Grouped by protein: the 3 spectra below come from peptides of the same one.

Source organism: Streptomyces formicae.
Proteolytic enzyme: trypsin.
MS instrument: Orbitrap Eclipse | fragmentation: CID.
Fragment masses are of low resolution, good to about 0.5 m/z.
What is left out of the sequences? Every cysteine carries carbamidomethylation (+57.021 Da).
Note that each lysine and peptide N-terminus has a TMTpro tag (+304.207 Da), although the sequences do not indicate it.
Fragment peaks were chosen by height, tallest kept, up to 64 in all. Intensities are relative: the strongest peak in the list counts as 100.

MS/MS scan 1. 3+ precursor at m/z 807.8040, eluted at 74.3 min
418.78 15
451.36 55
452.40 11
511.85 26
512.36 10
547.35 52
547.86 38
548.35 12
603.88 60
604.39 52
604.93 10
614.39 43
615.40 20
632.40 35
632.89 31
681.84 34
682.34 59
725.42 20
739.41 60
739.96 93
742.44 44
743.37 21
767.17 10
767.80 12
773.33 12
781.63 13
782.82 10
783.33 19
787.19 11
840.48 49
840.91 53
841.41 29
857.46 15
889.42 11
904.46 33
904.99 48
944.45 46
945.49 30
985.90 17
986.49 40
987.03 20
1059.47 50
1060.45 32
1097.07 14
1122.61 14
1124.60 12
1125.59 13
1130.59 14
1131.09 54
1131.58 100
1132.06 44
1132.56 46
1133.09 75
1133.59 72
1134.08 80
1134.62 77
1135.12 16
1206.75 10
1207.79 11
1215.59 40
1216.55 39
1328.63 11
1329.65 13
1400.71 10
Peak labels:
y1+ +K	451.36
y2+ +Y	614.39
y3+ +Q	742.44
y4+ +D	857.46
y5+ +S	944.45
y6+ +D	1059.47
y8+ +GV	1215.59
y9+ +I	1328.63
b2++ +KV	418.78
b3++ +W	511.85
b4++ +A	547.35
b5+ +I	1206.75
b5++	603.88
b6++ +G	632.40
b7++ +V	682.34
b8++ +D	739.41
b9++ +S	783.33
b10++ +D	840.91
b11++ +Q	904.99
b12++ +Y	986.49
y3-NH3+	725.42
y1+ isotope	452.40
y2+ isotope	615.40
y3+ isotope	743.37
y5+ isotope	945.49
y6+ isotope	1060.45
Candidates:
1) KVWAIGVDSDQYK	99%

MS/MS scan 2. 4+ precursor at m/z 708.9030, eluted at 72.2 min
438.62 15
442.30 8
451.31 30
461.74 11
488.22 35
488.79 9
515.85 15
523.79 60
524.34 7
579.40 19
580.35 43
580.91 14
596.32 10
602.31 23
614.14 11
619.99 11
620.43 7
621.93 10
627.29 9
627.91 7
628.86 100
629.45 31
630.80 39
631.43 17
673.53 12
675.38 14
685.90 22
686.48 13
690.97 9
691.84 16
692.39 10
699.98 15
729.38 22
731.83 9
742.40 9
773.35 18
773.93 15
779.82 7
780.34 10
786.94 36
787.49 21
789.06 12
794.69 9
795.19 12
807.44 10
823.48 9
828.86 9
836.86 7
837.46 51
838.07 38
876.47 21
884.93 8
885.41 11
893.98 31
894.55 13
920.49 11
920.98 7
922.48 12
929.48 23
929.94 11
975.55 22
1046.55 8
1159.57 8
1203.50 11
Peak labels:
y1+ +K	451.31
y5++	628.86
y8++ +DSN	786.94
y10++ +LT	893.98
y11++ +A	929.48
b4+	675.38
b7+ +SGG	876.47
b9+ +VA	1046.55
b9++	523.79
b10++ +L	580.35
b11++ +T	630.80
b13++ +DS	731.83
b14++ +N	789.06
y10-H2O++	884.93
b14-H2O++	779.82
y9++ or b15++	837.46
b8+ or b17++	975.55
b10+ or y4+	1159.57
Candidates:
1) ADLASGGVALTDSNPEFKK	99%

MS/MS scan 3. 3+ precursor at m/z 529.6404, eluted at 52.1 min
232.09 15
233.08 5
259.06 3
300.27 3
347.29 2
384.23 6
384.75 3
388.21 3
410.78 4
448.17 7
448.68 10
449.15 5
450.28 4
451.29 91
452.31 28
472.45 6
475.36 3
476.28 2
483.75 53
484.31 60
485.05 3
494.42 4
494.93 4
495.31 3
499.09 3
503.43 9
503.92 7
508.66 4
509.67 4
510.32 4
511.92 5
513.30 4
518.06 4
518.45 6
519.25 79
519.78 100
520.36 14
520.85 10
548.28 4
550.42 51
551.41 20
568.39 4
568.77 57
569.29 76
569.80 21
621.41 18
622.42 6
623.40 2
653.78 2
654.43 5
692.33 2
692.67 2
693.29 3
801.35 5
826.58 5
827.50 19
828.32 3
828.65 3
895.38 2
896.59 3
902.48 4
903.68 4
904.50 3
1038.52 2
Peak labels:
y1+ +K	451.29
y2+ +V	550.42
y3+ +A	621.41
y4+ +A	692.33
y5++ +Q	410.78
y7++ +DV	518.06
y8++ +T	568.39
b5+	895.38
b5++	448.68
b6++ +A	483.75
b7++ +A	519.25
b8++ +V	569.29
y2+ isotope	551.41
y3+ isotope	622.42
Candidates:
1) M[Oxidation]TDVQAAVK	99%

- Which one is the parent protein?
  Nucleoside ABC transporter, periplasmic nucleoside-binding protein (KY5_5018, A0A291QET9).

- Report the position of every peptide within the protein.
  KVWAIGVDSDQYK (252-264), ADLASGGVALTDSNPEFKK (306-324), MTDVQAAVK (325-333).

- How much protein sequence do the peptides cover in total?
  41 of 350 residues (12%).